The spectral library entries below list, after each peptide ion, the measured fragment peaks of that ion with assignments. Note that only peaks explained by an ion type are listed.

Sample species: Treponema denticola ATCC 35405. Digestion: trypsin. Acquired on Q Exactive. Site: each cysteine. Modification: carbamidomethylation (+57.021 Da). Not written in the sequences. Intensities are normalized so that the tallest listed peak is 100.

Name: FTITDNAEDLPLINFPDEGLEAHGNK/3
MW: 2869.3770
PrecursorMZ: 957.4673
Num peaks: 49
120.081 91 imm. F
129.102 24 y1-18
147.113 9 y1
183.149 41 int LP-28
186.088 12 int NA
187.144 22 int TI-28
211.144 57 int LP
213.086 17 int PD
215.139 20 int TI
221.128 49 a2
228.134 17 int IN
230.077 10 int DN
231.113 51 b2-18
245.076 10 int ED
249.123 43 b2
261.156 9 y2
301.115 9 int DNA
316.113 13 int AED
318.177 27 y3
324.227 20 int LPL
331.125 10 int TDN
342.129 12 int PDE
344.197 23 b3-18
399.148 8 int PDEG
402.161 12 int TDNA
430.156 14 int DNAE
437.225 11 y4-18
438.271 28 int PLIN
455.236 50 y4
526.274 37 y5
583.775 22 y11^2
585.339 17 int PLINF
637.299 9 y6-18
655.315 22 y6
657.304 10 y12^2
825.425 25 y8
936.453 11 y9-18
954.465 26 y9
1007.431 19 b9
1069.491 17 y10
1102.503 10 b10-18
1148.533 13 y11-18
1149.521 13 y11-17
1166.543 100 y11
1313.613 22 y12
1410.629 9 y13-17
1427.654 27 y13
1540.736 8 y14
1750.874 15 y16
ID confidence: 99%

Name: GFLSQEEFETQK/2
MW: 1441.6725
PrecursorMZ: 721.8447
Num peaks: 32
120.081 78 imm. F
129.102 58 y1-18
130.086 19 y1-17
147.113 34 y1
173.128 14 int LS-28
177.102 100 a2
201.123 23 int LS
205.097 71 b2
216.098 18 int SQ
230.113 16 int TQ
257.161 13 y2-18
258.110 8 int QE
258.144 22 y2-17
275.171 13 y2
277.118 18 int EF
318.181 12 b3
345.141 7 int SQE
360.155 7 int FET-18
376.220 41 y3
378.167 6 int FET
388.150 7 int EEF-18
405.213 6 b4
406.162 6 int EEF
474.182 6 int SQEE
487.251 9 y4-18
505.263 19 y4
652.330 25 y5
693.336 50 y11^2
781.373 17 y6
910.413 22 y7
1021.453 10 y8-17
1125.506 25 y9
ID confidence: 99%

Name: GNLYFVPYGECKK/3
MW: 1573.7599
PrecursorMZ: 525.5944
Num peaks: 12
120.081 61 imm. F
129.102 63 y1-18
130.086 23 y1-17
136.076 100 imm. Y
147.113 29 y1
155.045 7 b2-17
172.072 17 b2
435.239 6 y3
441.214 10 y7^2
621.302 10 y5
784.366 7 y6
881.418 14 y7
ID confidence: 99%

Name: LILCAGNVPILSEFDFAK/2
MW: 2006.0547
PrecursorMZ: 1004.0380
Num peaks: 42
120.081 24 imm. F
129.102 30 y1-18
130.086 9 y1-17
133.043 15 imm. C(cam)
147.113 17 y1
183.149 26 int PI-28
199.180 89 a2
201.123 12 y2-17
204.080 11 int CA-28
211.144 32 int PI
217.081 8 int SE
218.150 15 y2
227.175 89 b2
232.075 18 int CA
243.109 9 int AGN
246.127 10 int LC-28
271.140 8 int GNV
274.122 32 int LC
289.096 15 int CAG
324.228 26 int PIL
340.259 16 b3
342.177 15 int AGNV
345.158 27 int LCA
365.218 24 y3
387.206 12 int ILC
402.181 9 int LCAG
403.139 24 int CAGN
411.260 9 int PILS
458.243 9 int ILCA
479.178 9 int SEFD
480.244 19 y4
540.304 14 int PILSE
627.313 31 y5
687.372 8 int PILSEF
756.356 16 y6
843.388 35 y7
956.471 25 y8
1148.596 8 y10-18
1166.609 100 y10
1265.676 10 y11
1436.742 13 y13
1507.776 8 y14
ID confidence: 99%

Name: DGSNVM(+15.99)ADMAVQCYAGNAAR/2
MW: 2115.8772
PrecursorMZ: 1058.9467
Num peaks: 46
173.056 15 b2
175.119 39 y1
186.123 7 int NV-28
202.082 10 int SN
214.118 7 int NV
219.080 16 int M(+15.99)A
242.077 19 b3-18
246.156 13 y2
247.111 9 int VM(+15.99)
259.104 7 int GSN
260.087 13 b3
317.193 15 y3
334.106 21 int M(+15.99)AD
356.120 31 b4-18
357.103 9 b4-17
358.172 9 int GSNV
361.154 8 int NVM(+15.99)
374.131 25 b4
414.210 7 y4-17
431.236 10 y4
433.176 9 int VM(+15.99)AD
445.206 10 a5
455.188 10 b5-18
456.173 16 b5-17
473.199 35 b5
488.259 40 y5
556.236 9 b6-64
559.295 37 y6
592.241 6 a6
603.205 7 b6-17
620.229 10 b6
691.269 7 b7
722.358 29 y7
742.301 7 b8-64
865.362 6 y8-17
882.388 55 y8
993.421 19 y9-17
1010.447 100 y9
1109.516 76 y10
1180.553 83 y11
1311.594 74 y12
1426.621 62 y13
1497.657 77 y14
1580.694 69 y15-64
1644.691 12 y15
1679.759 10 y16-64
ID confidence: 99%

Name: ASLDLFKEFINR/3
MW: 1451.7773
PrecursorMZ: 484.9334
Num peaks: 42
120.081 70 imm. F
131.081 35 a2
158.092 8 y1-17
159.076 25 b2
173.128 53 int SL-28
175.119 33 y1
183.113 14 int SL-18
201.123 69 int SL
229.118 36 int LD
233.164 15 int LF-28
249.123 3 int EF-28
254.150 4 b3-18
261.159 5 int LF
272.135 17 y2-17
276.170 18 int FK
277.118 7 int EF
289.161 18 y2
298.140 3 int SLD-18
316.150 42 int SLD
342.203 7 int LDL
376.188 4 int DLF
385.219 3 y3-17
395.218 7 y6-17^2
402.245 19 y3
403.729 16 y6^2
405.212 7 int FKE
477.265 10 y7^2
518.298 5 int LFKE
532.289 5 y4-17
533.806 5 y8^2
549.314 58 y4
591.320 6 y9^2
591.820 7 y9^2 M+1
647.862 4 y10^2
660.346 12 y5-18
678.356 100 y5
789.426 8 y6-17
806.450 70 y6
936.497 7 y7-17
953.518 44 y7
1066.609 10 y8
1181.635 11 y9
ID confidence: 99%